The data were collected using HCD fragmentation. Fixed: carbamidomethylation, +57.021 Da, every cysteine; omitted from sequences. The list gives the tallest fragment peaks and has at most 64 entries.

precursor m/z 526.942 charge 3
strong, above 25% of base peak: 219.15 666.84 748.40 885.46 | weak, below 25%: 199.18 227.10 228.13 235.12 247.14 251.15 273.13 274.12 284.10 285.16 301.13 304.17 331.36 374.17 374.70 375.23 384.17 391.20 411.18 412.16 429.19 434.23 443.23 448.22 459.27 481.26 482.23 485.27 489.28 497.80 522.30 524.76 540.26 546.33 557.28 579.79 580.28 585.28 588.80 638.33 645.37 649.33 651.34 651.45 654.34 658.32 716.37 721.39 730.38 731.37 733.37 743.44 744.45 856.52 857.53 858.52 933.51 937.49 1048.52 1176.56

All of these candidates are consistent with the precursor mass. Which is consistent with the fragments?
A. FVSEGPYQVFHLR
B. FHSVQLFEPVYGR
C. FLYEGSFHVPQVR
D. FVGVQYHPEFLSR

D, FVGVQYHPEFLSR.

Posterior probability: 99%
Fragment assignments: a2 (219.15), int(PE) (227.10), int(VQ) (228.13), int(HP) (235.12), b2 (247.14), int(YH-CO) (273.13), int(GVQ) (285.16), int(YH) (301.13), b3 (304.17), int(PEF) (374.17), y6 2+ (374.70), y3 (375.23), int(VQY) (391.20), int(QYH) (429.19), y7-H2O 2+ (434.23), y7 2+ (443.23), int(GVQY) (448.22), y4 (522.30), y8 2+ (524.76), y9-H2O 2+ (579.79), y9-NH3 2+ (580.28), y9 2+ (588.80), y10 2+ (638.33), y5 (651.34), y11-NH3 2+ (658.32), y11 2+ (666.84), y12 2+ (716.37), y6-H2O (730.38), y6-NH3 (731.37), y6 (748.40), y7 (885.46), y8 (1048.52)